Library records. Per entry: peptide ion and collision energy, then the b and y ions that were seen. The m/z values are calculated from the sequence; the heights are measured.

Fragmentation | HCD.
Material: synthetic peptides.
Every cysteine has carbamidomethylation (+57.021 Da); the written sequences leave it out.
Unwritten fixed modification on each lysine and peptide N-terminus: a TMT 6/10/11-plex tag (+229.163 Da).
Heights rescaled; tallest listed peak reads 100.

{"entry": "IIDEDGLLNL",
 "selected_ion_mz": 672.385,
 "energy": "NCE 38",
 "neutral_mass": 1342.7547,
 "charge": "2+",
 "peaks": [[132.102, 5, "y1"], [246.145, 16, "y2"], [343.254, 18, "b1"], [359.229, 2, "y3"], [456.338, 15, "b2"], [571.365, 30, "b3"], [700.408, 12, "b4"], [815.435, 22, "b5"], [872.456, 100, "b6"], [985.540, 60, "b7"], [1098.624, 7, "b8"]]}

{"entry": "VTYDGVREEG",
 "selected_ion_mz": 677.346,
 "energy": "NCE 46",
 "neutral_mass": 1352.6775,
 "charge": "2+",
 "peaks": [[329.239, 31, "b1"], [430.286, 29, "b2"], [490.226, 10, "y4"], [589.294, 10, "y5"], [593.350, 15, "b3"], [646.315, 100, "y6"], [708.377, 28, "b4"], [761.342, 18, "y7"], [765.398, 30, "b5"], [864.466, 3, "b6"], [924.406, 3, "y8"]]}

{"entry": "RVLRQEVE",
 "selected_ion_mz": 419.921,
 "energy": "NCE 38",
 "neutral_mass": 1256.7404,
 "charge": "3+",
 "peaks": [[148.060, 100, "y1"], [193.639, 42, "b1(2+)"], [247.129, 17, "y2"], [377.766, 81, "b4(2+)"], [386.271, 11, "b1"], [441.795, 19, "b5(2+)"], [506.317, 58, "b6(2+)"], [660.331, 8, "y5"], [773.415, 11, "y6"], [872.484, 17, "y7"]]}

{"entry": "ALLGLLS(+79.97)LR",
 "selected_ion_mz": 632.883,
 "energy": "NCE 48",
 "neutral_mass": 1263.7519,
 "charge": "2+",
 "peaks": [[175.119, 62, "y1"], [288.203, 17, "y2"], [301.207, 77, "b1"], [414.291, 62, "b2"], [527.375, 30, "b3"], [584.397, 100, "b4"], [697.481, 20, "b5"], [810.565, 2, "b6"]]}

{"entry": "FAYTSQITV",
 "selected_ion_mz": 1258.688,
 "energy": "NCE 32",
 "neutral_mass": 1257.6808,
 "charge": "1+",
 "peaks": [[219.134, 1, "y2"], [377.239, 42, "b1"], [448.276, 66, "b2"], [611.339, 68, "b3"], [712.387, 54, "b4"], [799.419, 39, "b5"], [927.477, 100, "b6"], [1040.561, 49, "b7"], [1141.609, 17, "b8"]]}